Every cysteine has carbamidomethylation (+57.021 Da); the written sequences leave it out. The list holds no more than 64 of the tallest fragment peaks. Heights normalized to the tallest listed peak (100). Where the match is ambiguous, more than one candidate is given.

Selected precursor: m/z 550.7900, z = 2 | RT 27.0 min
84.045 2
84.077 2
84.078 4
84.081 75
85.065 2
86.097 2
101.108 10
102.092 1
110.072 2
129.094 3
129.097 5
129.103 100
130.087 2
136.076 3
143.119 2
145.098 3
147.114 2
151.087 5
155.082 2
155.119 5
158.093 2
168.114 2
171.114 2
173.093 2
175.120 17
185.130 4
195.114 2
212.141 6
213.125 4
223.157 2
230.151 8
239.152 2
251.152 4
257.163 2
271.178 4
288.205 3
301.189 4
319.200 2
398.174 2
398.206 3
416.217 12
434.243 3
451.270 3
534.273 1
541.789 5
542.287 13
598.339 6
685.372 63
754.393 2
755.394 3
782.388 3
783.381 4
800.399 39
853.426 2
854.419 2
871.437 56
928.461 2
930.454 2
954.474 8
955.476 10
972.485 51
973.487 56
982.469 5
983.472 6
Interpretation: KTAN[+0.9840]SFYLR (0.99)
Molecular formula: C50H77N13O15 | Bond coverage: 8 of 8 | Measured neutral mass: 1099.565 Da | Order taken from the database: none
Peak assignments: immonium K-NH3 (84.08); immonium L/I (86.10); a1+ (101.11); immonium Y (136.08); internal-TA-CO (145.10); internal-TA-H2O (155.08); y1-NH3+ (158.09); internal-TA (173.09); y1+ (175.12); b2-H2O+ (212.14); b2-NH3+ (213.13); b2+ (230.15); y2-NH3+ (271.18); y2+ (288.21); b3+ (301.19); internal-SFY (398.17); b4-H2O+ (398.21); b4+ (416.22); y3-NH3+ (434.24); y3+ (451.27); precursor-H2O++ (541.79); y4+ (598.34); y5+ (685.37); y6-H2O+ (782.39); y6+ (800.40); y7-H2O+ (853.43); y7+ (871.44); y8-H2O+ (954.47); y8-H2O+ isotope (955.48); y8+ (972.49); y8+ isotope (973.49)

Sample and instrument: Sample source (organism): Prevotella intermedia ATCC 25611 = DSM 20706. Digestion: trypsin. The peptides were measured on Orbitrap Fusion Lumos.